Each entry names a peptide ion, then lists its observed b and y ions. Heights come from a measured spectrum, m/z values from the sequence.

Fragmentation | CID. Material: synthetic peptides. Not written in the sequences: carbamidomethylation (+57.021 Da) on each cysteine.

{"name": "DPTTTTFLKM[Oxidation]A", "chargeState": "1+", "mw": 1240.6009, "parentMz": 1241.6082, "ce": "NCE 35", "mzs": [365.185,415.182,478.269,516.230,617.278,625.338,726.385,764.346,827.433,877.430,928.481,1005.525,1029.529,1126.581,1152.561], "intensities": [1.45,0.47,2.46,1.07,1.78,3.53,7.53,14.59,3.41,46.90,3.89,9.60,5.27,100.00,21.41], "label": ["y3","b4","y4","b5","b6","y5","y6","b7","y7","b8","y8","b9","y9","y10","b10"]}

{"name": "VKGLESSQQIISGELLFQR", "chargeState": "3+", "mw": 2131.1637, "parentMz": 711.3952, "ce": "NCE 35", "mzs": [225.627,228.171,264.163,285.192,303.178,338.711,351.195,398.276,403.232,415.224,450.246,475.259,479.254,527.319,531.801,535.796,563.330,588.343,592.338,614.351,635.854,652.372,664.364,676.414,701.383,716.401,728.886,759.917,803.433,805.457,829.441,862.478,924.497,949.510,957.500,1017.055,1062.594,1070.584,1175.678,1183.668,1270.700,1303.737,1327.722,1456.764,1518.828,1830.001], "intensities": [0.40,0.99,0.34,1.82,10.63,0.72,0.22,1.13,1.13,1.67,100.00,4.01,4.79,13.82,11.25,27.08,48.54,3.03,23.63,7.97,21.52,5.15,7.89,29.05,4.85,0.61,25.24,1.99,5.28,14.94,5.04,44.21,4.66,73.05,11.83,1.04,23.44,13.61,2.04,5.63,0.58,0.16,0.54,0.60,0.09,0.07], "label": ["y3(2+)","b2","b5(2+)","b3","y2","y5(2+)","b7(2+)","b4","y6(2+)","b8(2+)","y3","y8(2+)","b9(2+)","b5","y9(2+)","b10(2+)","y4","y10(2+)","b11(2+)","b6","b12(2+)","y11(2+)","b13(2+)","y5","b7","y12(2+)","b14(2+)","y13(2+)","y14(2+)","y6","b8","y7","y16(2+)","y8","b9","y18(2+)","y9","b10","y10","b11","b12","y11","b13","b14","y13","b17"]}

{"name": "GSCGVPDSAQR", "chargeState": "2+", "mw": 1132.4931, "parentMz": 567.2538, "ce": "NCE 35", "mzs": [175.119,303.178,305.091,337.167,362.113,374.215,415.212,461.181,461.247,495.227,538.743,558.234,576.274,673.261,673.326,760.293,772.395,829.416,831.330,959.389,989.447], "intensities": [0.34,0.57,0.94,0.16,1.30,0.69,1.59,41.38,41.38,7.94,0.60,11.31,0.59,100.00,100.00,0.38,1.82,5.31,0.56,0.84,0.16], "label": ["y1","y2","b3","y6(2+)","b4","y3","y8(2+)","b5","y4","y9(2+)","y10(2+)","b6","y5","b7","y6","b8","y7","y8","b9","b10","y9"]}

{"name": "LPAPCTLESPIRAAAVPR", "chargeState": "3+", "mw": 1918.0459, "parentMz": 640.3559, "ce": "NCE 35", "mzs": [186.124,211.144,221.642,257.161,272.172,282.181,292.679,370.730,371.240,379.234,427.272,442.277,475.798,513.314,519.314,539.265,584.352,668.358,690.902,739.395,740.453,753.396,770.917,774.914,819.443,824.448,853.537,854.962,872.974,882.439,903.488,950.589,969.471,1037.621,1066.524,1166.664,1179.608], "intensities": [0.01,3.10,0.02,0.23,0.42,3.97,0.11,0.41,0.53,0.16,0.33,0.66,1.96,0.93,16.13,0.78,7.15,0.70,11.99,1.00,0.34,0.85,10.72,0.64,100.00,1.58,1.90,43.26,0.63,4.28,7.70,0.14,0.41,0.50,0.10,0.03,0.11], "label": ["y3(2+)","b2","y4(2+)","y5(2+)","y2","b3","y6(2+)","y7(2+)","y3","b4","y8(2+)","y4","y9(2+)","y5","y10(2+)","b5","y6","b12(2+)","y13(2+)","b14(2+)","y7","b7","y14(2+)","b15(2+)","y15(2+)","b16(2+)","y8","y16(2+)","b17(2+)","b8","y17(2+)","y9","b9","y10","b10","y11","b11"]}

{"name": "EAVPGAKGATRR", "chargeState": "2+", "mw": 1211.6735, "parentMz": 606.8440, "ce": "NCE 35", "mzs": [175.119,201.087,300.155,327.184,331.220,380.233,432.268,454.230,457.270,503.305,506.804,519.788,525.267,542.323,560.326,653.362,688.421,710.383,759.458,816.480,913.533,1038.569], "intensities": [6.08,6.75,2.72,0.52,1.27,3.32,0.97,0.77,100.00,0.63,12.88,5.74,3.43,41.55,8.69,0.64,3.07,1.31,0.31,2.60,12.32,23.17], "label": ["y1","b2","b3","b7(2+)","y2","y7(2+)","y3","b5","y9(2+)","y4","y10(2+)","b11(2+)","b6","y11(2+)","y5","b7","y6","b8","y7","y8","y9","b11"]}

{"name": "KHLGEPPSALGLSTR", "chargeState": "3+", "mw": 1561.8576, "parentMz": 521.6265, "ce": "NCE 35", "mzs": [175.119,182.103,190.126,238.645,266.161,267.156,276.167,283.158,323.698,331.685,359.216,363.199,379.245,380.211,423.727,436.267,451.259,459.246,476.283,499.785,515.788,533.304,544.298,564.306,565.309,592.817,600.840,644.356,646.388,649.359,662.362,694.880,717.425,717.889,759.415,804.457,846.447,901.510,917.484,998.563,1030.568,1087.589,1127.605,1184.627,1200.674], "intensities": [1.66,0.15,0.05,1.14,1.44,1.47,5.10,0.50,7.56,2.94,1.45,21.92,3.50,6.57,8.78,2.09,7.32,37.65,20.20,34.01,74.61,100.00,42.55,1.96,19.82,2.81,20.81,10.29,15.67,2.45,1.75,3.37,13.65,13.65,0.30,3.07,2.38,1.51,10.36,0.43,0.77,0.42,0.03,0.02,0.08], "label": ["y1","y3(2+)","b3(2+)","y4(2+)","b2","y5(2+)","y2","b5(2+)","y6(2+)","b6(2+)","y7(2+)","y3","b3","b7(2+)","b8(2+)","b4","y9(2+)","b9(2+)","y4","y10(2+)","b10(2+)","y5","b11(2+)","y11(2+)","b5","y12(2+)","b12(2+)","b13(2+)","y6","y13(2+)","b6","b14(2+)","y7","y14(2+)","b7","y8","b8","y9","b9","y10","b10","b11","y11","y12","b12"]}

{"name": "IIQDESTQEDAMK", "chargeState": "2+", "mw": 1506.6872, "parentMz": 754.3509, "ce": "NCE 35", "mzs": [227.175,278.153,349.190,355.234,361.163,411.687,455.203,464.217,470.261,519.724,593.260,599.304,641.267,686.336,697.809,721.319,787.383,822.366,909.398,915.442,1038.441,1044.484,1153.468,1159.511,1230.548,1281.526,1361.589,1394.610], "intensities": [4.56,4.19,7.36,11.00,0.03,0.31,0.28,14.12,6.79,0.26,22.42,17.18,100.00,7.12,15.83,22.46,3.08,21.64,57.28,9.60,19.01,9.03,48.27,6.71,6.39,29.64,10.27,0.63], "label": ["b2","y2","y3","b3","y6(2+)","y7(2+)","y8(2+)","y4","b4","y9(2+)","y5","b5","y11(2+)","b6","y12(2+)","y6","b7","y7","y8","b8","y9","b9","y10","b10","b11","y11","b12","y12"]}

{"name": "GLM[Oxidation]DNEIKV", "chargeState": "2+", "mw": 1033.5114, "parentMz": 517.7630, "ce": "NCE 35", "mzs": [171.113,246.181,318.148,359.193,359.265,432.710,433.175,459.223,488.308,489.252,547.218,602.351,676.261,717.378,789.345,864.413,917.440,977.497], "intensities": [7.64,75.44,6.25,20.56,20.56,100.00,100.00,30.64,5.80,6.32,4.13,8.47,12.39,34.55,91.02,54.69,22.79,0.02], "label": ["b2","y2","b3","y6(2+)","y3","y7(2+)","b4","b8(2+)","y4","y8(2+)","b5","y5","b6","y6","b7","y7","b8","y8"]}

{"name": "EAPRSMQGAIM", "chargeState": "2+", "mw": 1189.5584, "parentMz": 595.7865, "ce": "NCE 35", "mzs": [201.087,263.142,271.140,298.140,334.180,391.201,429.200,447.220,454.241,464.719,495.747,519.260,521.261,531.265,541.273,650.300,672.313,737.332,800.372,857.393,893.433,928.431,990.486,1041.515], "intensities": [3.57,24.15,0.78,1.99,3.47,5.80,3.33,5.27,5.34,53.66,42.70,7.84,100.00,54.88,6.93,2.33,5.29,5.29,12.41,1.77,1.54,45.26,5.12,8.79], "label": ["b2","y2","b5(2+)","b3","y3","y4","b8(2+)","y8(2+)","b4","b9(2+)","y9(2+)","y5","b10(2+)","y10(2+)","b5","y6","b6","y7","b7","b8","y8","b9","y9","b10"]}

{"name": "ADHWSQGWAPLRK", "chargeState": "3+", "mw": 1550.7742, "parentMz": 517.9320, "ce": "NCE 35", "mzs": [147.113,152.111,162.569,187.071,257.179,292.698,299.124,303.214,324.130,363.154,391.664,414.248,416.298,478.277,484.704,510.210,513.351,520.223,521.793,568.749,584.388,597.242,614.833,625.291,683.362,703.342,725.300,740.876,770.467,782.322,827.489,955.547,968.401,1039.438,1042.579,1228.659], "intensities": [0.68,0.51,0.10,5.62,40.18,21.58,0.48,3.98,14.04,2.43,8.31,18.22,8.97,4.79,32.25,40.76,100.00,0.15,0.61,1.07,69.09,5.38,60.29,2.05,27.13,12.78,10.44,1.03,7.39,19.80,9.10,0.11,11.11,9.66,0.36,0.09], "label": ["y1","y2(2+)","b3(2+)","b2","y4(2+)","y5(2+)","b5(2+)","y2","b3","b6(2+)","b7(2+)","y7(2+)","y3","y8(2+)","b8(2+)","b4","y4","b9(2+)","y9(2+)","b10(2+)","y5","b5","y10(2+)","b11(2+)","y11(2+)","b12(2+)","b6","y12(2+)","y6","b7","y7","y8","b8","b9","y9","y10"]}